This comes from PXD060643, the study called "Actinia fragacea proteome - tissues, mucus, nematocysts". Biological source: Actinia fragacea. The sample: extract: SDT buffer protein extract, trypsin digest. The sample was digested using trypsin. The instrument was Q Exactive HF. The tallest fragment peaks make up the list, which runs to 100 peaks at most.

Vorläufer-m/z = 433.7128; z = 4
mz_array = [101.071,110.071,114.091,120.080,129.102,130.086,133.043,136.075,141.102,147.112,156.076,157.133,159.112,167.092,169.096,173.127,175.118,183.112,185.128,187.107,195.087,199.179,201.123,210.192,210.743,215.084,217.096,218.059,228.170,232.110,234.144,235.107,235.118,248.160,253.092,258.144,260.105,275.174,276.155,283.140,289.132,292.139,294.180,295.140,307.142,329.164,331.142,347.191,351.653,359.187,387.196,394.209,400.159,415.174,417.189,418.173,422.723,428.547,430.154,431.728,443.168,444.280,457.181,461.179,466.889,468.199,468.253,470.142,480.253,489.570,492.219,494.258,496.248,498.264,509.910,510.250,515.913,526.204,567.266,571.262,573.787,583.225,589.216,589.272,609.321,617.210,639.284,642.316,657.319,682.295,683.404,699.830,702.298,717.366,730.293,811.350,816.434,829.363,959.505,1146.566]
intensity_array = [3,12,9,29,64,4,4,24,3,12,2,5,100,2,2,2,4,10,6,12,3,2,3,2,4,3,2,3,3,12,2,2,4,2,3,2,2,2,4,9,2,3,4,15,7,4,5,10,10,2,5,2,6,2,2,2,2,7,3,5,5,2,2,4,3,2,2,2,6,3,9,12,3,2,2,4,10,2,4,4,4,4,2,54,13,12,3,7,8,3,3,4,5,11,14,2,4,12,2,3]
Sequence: SVFDHGC(cam)IVKPGQC(cam)K
Conf.: 99%
Mods: carbamidomethylation on C7 and carbamidomethylation on C14 | Chemical formula: C74H118N22O22S2 | Share of listed intensity explained: 59% | Cleavage: one end was not made by the enzyme | Residues the ladder does not order: S1-V2, G6-I8, G12-Q13
Fragment annotation:
101.071	Q immonium
110.071	H immonium
120.080	F immonium
129.102	y1-H2O
130.086	y1-NH3
133.043	C(cam) immonium
147.112	y1
159.112	a2
167.092	int HG-CO
169.096	b2-H2O
187.107	b2
195.087	int HG
218.059	int GC(cam)
228.170	int VK
253.092	int DH
283.140	int PGQ
289.132	y2-H2O
295.140	y5^2
307.142	y2
331.142	int GC(cam)I
359.187	y6^2
400.159	int FDH
417.189	y3-H2O
418.173	y3-NH3
428.547	y11^3
443.168	int PGQC(cam)
457.181	int FDHG
466.889	y12^3
468.199	int HGC(cam)I
470.142	int DHGC(cam)
492.219	y4
515.913	y13^3
573.787	y10^2
589.272	y5
642.316	y11^2
699.830	y12^2
717.366	y6
816.434	y7
1146.566	y10